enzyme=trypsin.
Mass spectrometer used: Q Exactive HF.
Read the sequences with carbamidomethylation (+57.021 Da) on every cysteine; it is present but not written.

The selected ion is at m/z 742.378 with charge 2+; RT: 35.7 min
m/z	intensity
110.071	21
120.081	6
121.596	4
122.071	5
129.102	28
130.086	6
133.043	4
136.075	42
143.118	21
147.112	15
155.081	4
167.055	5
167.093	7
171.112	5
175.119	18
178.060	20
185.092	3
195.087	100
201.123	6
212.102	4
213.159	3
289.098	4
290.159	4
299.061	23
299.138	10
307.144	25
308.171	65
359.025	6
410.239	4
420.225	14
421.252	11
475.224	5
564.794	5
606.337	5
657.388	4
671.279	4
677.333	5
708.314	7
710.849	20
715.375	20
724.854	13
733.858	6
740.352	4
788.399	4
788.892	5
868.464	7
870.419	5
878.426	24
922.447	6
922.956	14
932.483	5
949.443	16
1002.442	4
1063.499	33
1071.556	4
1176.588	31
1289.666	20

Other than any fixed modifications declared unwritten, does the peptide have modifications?
No modification to report.

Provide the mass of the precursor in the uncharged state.
Neutral mass: 1482.741 Da; formula: (m/z − 1.00728) × 2.

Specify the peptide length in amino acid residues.
A total of 13 residues.

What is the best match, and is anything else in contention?
GHLLNAGICQLCK (confidence 99%)

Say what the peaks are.
195.087 -> b2 | 308.171 -> b3 | 1063.499 -> y9 | 1176.588 -> y10 | 129.102 -> y1-H2O | 307.144 -> y2 | 878.426 -> y7 | 143.118 -> int. GI-CO | 110.071 -> Imm-H | 1289.666 -> y11 | 949.443 -> y8 | 147.112 -> y1 | 420.225 -> y3 | 421.252 -> b4 | 708.314 -> y5 | 167.093 -> a2 | 130.086 -> y1-NH3 | 733.858 -> precursor-NH3++ | 606.337 -> b6 | 171.112 -> int. GI | 290.159 -> b3-H2O | 133.043 -> Imm-C(cam) | 289.098 -> int. CQ

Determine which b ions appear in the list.
b2, b3, b4 and b6.

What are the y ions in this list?
y1, y2, y3, y5, y7, y8, y9, y10 and y11.